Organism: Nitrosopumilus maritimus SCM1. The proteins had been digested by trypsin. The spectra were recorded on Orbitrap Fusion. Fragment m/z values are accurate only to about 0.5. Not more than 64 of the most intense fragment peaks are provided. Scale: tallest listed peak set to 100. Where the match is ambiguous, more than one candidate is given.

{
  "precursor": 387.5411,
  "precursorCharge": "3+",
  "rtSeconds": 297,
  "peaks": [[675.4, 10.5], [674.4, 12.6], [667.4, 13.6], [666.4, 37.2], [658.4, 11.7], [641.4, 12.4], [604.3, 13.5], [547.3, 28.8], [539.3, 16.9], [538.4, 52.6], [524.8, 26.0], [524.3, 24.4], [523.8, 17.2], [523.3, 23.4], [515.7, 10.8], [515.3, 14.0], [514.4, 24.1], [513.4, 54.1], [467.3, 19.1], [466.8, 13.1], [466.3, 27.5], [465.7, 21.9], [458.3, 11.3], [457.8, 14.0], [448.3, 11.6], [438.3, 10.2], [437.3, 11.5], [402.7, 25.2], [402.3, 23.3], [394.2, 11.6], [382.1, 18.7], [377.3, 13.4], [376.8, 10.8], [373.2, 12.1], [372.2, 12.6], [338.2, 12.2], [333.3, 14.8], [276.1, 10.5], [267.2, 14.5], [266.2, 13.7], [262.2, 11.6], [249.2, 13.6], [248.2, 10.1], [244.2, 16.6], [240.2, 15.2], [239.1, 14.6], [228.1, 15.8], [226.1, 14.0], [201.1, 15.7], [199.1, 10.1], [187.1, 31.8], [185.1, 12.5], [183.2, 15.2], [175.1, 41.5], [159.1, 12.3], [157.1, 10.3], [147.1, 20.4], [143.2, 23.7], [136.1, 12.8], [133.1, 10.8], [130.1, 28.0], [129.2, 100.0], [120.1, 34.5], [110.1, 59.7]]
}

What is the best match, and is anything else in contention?
LDEHKTVYR, probability 99%

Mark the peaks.
H immonium = 110.1, y4 = 538.4, y1 = 175.1, y5 = 666.4, y8^2+ = 524.3, y6^2+ = 402.3, y4 iso1 = 539.3, a2 = 201.1, y5 iso1 = 667.4, Y immonium = 136.1, y2 = 338.2, y3 = 437.3, b4^2+ = 248.2

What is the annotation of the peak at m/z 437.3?
The peak at m/z 437.3 is the ion y3, which here means the last 3 residues (VYR), charge 1+.

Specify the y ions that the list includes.
y1, y2, y3, y4, y5, y6 and y8.

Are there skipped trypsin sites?
n = 1; after K5.